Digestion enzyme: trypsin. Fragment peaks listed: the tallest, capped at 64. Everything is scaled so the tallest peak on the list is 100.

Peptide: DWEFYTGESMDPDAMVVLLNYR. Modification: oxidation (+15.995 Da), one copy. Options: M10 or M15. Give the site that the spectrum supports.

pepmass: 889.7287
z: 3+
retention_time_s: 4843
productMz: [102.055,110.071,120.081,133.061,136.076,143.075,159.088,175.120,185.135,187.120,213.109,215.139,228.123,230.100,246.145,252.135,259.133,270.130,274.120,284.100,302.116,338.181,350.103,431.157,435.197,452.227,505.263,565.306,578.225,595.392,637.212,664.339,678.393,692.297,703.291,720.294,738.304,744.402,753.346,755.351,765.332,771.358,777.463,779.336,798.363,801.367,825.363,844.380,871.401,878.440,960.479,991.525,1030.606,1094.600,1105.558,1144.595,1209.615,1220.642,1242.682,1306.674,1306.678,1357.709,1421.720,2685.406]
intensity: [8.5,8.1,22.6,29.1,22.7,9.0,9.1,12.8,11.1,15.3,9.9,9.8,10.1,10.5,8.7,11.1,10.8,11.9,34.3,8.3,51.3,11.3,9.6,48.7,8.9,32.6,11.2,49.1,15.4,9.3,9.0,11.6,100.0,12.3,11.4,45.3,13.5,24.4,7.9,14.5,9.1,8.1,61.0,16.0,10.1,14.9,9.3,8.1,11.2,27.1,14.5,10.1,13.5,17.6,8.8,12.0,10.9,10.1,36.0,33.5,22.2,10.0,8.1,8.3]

With the modification at M15, the peptide reads DWEFYTGESMDPDAM[+15.9949]VVLLNYR. The modification must be on M15, not on M10, to fit y9 at 1094.600, y10 at 1209.615 and y11 at 1306.678.

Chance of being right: 99%
Peak identities: 102.055 [immonium E] | 120.081 [immonium F] | 136.076 [immonium Y] | 175.120 [y1] | 274.120 [a2] | 284.100 [b2-H2O] | 302.116 [b2] | 338.181 [y2] | 431.157 [b3] | 435.197 [y3-NH3] | 452.227 [y3] | 565.306 [y4] | 578.225 [b4] | 678.393 [y5] | 777.463 [y6] | 1030.606 [y9-CH4SO] | 1094.600 [y9] | 1209.615 [y10] | 1242.682 [y11-CH4SO] | 1306.678 [y11] | 1357.709 [y12-CH4SO] | 1421.720 [y12]